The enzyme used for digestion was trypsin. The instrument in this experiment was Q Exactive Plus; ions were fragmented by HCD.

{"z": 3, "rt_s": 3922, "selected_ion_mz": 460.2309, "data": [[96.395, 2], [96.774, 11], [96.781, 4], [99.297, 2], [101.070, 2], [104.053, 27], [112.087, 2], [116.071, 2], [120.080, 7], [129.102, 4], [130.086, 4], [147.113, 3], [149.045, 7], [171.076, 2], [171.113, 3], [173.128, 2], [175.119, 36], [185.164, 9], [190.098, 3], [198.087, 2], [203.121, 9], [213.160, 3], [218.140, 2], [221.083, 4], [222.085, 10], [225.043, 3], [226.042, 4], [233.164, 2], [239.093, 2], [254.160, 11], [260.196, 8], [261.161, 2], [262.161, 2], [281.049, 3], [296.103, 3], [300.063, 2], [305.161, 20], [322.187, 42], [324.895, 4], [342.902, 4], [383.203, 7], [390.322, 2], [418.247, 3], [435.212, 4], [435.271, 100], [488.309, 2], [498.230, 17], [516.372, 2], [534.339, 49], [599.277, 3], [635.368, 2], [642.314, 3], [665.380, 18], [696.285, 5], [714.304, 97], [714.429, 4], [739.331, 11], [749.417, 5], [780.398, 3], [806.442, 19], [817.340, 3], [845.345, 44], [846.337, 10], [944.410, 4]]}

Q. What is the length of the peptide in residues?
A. Number of residues: 11.

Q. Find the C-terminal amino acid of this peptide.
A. R (arginine).

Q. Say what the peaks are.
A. 175.119 y1 +R, 322.187 y2 +F, 435.271 y3 +I, 218.140 y3++, 534.339 y4 +V, 665.380 y5 +M, 254.160 b2 +RP, 383.203 b3 +E, 498.230 b4 +D, 599.277 b5 +T, 714.304 b6 +D, 845.345 b7 +M, 944.410 b8 +V, 305.161 y2-NH3, 418.247 y3-NH3, 185.164 internal VI-CO, 213.160 internal VI, 233.164 internal IF-CO, 261.161 internal IF, 104.053 immonium M, 112.087 immonium R-NH3, 120.080 immonium F

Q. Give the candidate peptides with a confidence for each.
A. RPEDTDMVIFR
Probability correct: 0.99

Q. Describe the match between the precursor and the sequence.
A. The calculated m/z equals 460.2310; accordingly, the error equals -0.2 ppm.